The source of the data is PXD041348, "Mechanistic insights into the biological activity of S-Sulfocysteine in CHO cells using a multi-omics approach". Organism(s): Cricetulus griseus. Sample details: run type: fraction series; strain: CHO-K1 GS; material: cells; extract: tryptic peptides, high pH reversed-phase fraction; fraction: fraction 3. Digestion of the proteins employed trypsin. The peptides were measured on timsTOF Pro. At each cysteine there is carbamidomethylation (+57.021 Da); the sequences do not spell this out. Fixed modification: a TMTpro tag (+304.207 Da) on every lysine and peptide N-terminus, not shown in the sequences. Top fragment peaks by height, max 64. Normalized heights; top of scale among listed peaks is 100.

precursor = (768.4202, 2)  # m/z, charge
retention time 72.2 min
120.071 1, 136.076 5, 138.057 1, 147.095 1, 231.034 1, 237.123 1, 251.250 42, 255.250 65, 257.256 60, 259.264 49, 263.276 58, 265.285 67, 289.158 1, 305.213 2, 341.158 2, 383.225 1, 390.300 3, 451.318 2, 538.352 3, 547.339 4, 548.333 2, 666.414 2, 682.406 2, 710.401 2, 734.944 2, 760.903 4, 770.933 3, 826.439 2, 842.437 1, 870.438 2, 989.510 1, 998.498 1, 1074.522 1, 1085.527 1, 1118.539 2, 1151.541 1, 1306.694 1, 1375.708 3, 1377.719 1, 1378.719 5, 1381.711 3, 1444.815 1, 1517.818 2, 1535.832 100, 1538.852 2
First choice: IEYCQSK
ID confidence: probable
Other candidates: none
Modifications: only the fixed ones
Matched intensity: 26%
Backbone bonds with an ion: 6 of 6
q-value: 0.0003
Protein: aldose reductase (Akr1b1, G3HH30)
Location: 197-203
Species: Cricetulus griseus
Precursor neutral mass: 1534.826 Da
Cleavage: one end was not made by the enzyme
Order not fixed by the main ion series: none
Fragment matches:
451.32: y1
538.35: y2
666.41: y3
826.44: y4
989.51: y5
1118.54: y6
547.34: b2
710.40: b3
870.44: b4
998.50: b5
1085.53: b6
390.30: a1
682.41: a3
842.44: a4
1535.83: parent
136.08: immonium Y
305.21: tag ion